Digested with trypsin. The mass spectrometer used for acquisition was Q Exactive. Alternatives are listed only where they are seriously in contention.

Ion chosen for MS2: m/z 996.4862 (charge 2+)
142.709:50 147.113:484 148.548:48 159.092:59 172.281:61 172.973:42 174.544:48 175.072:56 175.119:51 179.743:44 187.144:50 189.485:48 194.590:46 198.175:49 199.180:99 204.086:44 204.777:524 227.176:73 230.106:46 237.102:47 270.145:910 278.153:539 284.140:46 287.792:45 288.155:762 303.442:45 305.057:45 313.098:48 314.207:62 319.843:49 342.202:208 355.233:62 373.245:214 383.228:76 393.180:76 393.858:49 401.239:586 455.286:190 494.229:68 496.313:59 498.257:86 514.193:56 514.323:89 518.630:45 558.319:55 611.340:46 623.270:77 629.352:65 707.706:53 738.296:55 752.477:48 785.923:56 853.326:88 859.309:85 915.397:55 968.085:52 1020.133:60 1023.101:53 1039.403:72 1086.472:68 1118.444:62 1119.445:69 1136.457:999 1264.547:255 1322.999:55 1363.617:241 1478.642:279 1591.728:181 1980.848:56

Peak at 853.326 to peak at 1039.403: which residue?
The gap equals 186.077 and corresponds to tryptophan (W), which has a residue mass of 186.079.

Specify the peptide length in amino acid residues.
Residue count: 17.

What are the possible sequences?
{"SSLLLDVKPWDDETDMK": "high"}

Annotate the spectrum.
y1 = 147.113, imm W = 159.092, b2 = 175.072, internal LL-CO = 199.180, internal LL = 227.176, b3-H2O = 270.145, y2 = 278.153, internal PW = 284.140, b3 = 288.155, internal SLL = 314.207, internal LLD = 342.202, a4 = 373.245, b4-H2O = 383.228, y3 = 393.180, b4 = 401.239, internal LLLD = 455.286, y4 = 494.229, b5-H2O = 496.313, internal PWDD = 514.193, b5 = 514.323, b6-H2O = 611.340, y5 = 623.270, b6 = 629.352, y6 = 738.296, y7 = 853.326, y8 = 1039.403, y9-H2O = 1118.444, y9-H2O iso1 = 1119.445, y9 = 1136.457, y10 = 1264.547, y11 = 1363.617, y12 = 1478.642, y13 = 1591.728

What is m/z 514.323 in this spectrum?
m/z: 514.323 | Ion: b5 | Description: the first 5 residues (SSLLL), charge 1+